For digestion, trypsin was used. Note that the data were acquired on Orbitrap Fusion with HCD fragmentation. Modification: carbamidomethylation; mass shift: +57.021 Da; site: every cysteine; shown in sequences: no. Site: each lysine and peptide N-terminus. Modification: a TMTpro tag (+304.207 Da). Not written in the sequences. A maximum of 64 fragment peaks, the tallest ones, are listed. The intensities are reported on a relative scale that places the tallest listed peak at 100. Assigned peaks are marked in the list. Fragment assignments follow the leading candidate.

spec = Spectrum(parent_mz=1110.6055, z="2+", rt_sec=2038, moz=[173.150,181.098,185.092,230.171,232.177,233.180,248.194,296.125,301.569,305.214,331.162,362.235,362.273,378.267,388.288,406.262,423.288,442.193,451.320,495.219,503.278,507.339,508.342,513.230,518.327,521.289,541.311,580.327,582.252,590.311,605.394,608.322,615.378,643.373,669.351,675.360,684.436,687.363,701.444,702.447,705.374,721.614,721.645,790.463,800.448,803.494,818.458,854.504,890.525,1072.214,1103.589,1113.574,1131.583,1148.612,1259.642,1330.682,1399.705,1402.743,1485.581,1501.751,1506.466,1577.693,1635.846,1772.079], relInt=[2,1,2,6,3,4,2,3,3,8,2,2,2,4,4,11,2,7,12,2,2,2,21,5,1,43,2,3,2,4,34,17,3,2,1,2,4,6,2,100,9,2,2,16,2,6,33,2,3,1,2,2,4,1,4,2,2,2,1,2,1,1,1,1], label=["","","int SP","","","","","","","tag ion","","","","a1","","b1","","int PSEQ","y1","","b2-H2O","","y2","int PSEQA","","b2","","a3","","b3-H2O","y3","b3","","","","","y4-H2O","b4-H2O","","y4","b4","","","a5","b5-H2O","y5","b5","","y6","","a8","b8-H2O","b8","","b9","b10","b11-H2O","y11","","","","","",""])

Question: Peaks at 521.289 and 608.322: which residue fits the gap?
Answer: The gap is 87.033, which matches serine (S), residue mass 87.032.

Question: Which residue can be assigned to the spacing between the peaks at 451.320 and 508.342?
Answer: The gap amounts to 57.022; the matching residue is glycine (G) at residue mass 57.021.

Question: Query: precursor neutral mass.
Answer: 2219.196 Da, where the mass equals 2 times (m/z − 1.00728).

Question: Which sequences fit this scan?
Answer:
1. TDSPLPSEQASTPPGK (99%)

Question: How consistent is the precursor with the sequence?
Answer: Compared with the calculated m/z (1110.6038), the error amounts to +1.5 ppm.

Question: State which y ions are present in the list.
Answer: y1, y2, y3, y4, y5, y6 and y11.

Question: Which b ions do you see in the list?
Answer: b1, b2, b3, b4, b5, b8, b9 and b10.

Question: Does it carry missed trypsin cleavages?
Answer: No missed cleavages.